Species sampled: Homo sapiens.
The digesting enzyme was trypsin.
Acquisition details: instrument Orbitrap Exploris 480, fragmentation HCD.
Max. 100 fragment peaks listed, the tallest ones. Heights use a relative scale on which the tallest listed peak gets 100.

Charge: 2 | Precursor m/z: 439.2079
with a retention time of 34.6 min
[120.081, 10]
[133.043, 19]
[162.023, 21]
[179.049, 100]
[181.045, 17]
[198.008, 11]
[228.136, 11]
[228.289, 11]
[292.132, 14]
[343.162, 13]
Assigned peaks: {"133.043": "imm C(cam)", "179.049": "y1+", "228.136": "b3+", "292.132": "y2+", "343.162": "b4+"}
Call: AGVDVGSLC(cam) (confidence 0.99)
Elemental formula: C35H60N10O14S; Monoisotopic mass: 876.4011 Da; Precursor error: +0.1 ppm; Bond coverage: 4 of 8; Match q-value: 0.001; Protein match: Cadherin-related family member 2 (CDHR2, Q9BYE9); Protein's organism: Homo sapiens; Observed mass: 876.401 Da; Cleavage: one end was not made by the enzyme